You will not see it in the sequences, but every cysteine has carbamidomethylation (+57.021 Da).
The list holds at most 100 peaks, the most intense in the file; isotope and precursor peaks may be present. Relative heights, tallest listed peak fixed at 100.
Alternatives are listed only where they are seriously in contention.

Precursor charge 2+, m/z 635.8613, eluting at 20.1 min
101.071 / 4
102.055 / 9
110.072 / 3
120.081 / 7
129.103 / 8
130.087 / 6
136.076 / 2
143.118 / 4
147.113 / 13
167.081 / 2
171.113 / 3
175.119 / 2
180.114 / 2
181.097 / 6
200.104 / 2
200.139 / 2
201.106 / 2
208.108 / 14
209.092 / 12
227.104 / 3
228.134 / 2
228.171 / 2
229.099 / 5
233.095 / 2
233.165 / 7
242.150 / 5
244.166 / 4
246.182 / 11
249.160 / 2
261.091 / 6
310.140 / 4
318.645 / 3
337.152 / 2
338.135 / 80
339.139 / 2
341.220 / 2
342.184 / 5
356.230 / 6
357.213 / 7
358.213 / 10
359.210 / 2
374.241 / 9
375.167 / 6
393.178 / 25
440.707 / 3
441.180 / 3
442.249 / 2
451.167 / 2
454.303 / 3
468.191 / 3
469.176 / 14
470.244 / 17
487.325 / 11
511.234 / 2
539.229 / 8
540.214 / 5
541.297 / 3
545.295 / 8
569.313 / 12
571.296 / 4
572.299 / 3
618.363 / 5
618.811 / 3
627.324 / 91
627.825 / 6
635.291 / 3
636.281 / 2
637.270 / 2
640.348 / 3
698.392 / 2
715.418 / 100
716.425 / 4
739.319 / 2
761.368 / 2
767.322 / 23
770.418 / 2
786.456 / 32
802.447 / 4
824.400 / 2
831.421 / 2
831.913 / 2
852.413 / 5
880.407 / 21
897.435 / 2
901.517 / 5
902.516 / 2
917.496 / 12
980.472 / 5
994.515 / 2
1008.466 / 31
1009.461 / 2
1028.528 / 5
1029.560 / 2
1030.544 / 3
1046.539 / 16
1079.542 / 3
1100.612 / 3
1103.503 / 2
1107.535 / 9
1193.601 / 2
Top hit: AVAQVNSFPLPK [good]
Formula: C59H95N15O16 | Monoisotopic mass: 1269.7081 Da | Mass error: -0.1 ppm | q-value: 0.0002 | From protein: TolA protein (VC_1837, Q9KR10) | Residues: 326-337 | Stretches of unproven order: A1-V2, N6-F8, P9-L10
Annotation:
101.071: immonium Q
120.081: immonium F
129.103: y1-H2O
130.087: y1-NH3
143.118: a2
147.113: y1
171.113: b2
242.150: b3
244.166: y2
454.303: y4
802.447: y7
901.517: y8
902.516: y8 iso1
1100.612: y10
Probably co-isolated: QPEMAPMLQVK/2 at m/z 636.33, with y2 246.182, y3 374.241, y4 487.325, y5 618.363, y6 715.418, y7 786.456, y8 917.496, y9 1046.539

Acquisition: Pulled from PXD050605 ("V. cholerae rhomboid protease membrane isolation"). The sample was obtained from Vibrio cholerae O1 biovar El Tor str. N16961. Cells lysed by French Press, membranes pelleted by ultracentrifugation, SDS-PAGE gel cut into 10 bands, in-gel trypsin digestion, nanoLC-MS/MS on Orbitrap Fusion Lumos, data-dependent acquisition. Recorded for this sample: strain: N16961; material: membrane fraction; fraction: gel band 10. The protease here was trypsin. The spectra were recorded on Orbitrap Fusion Lumos.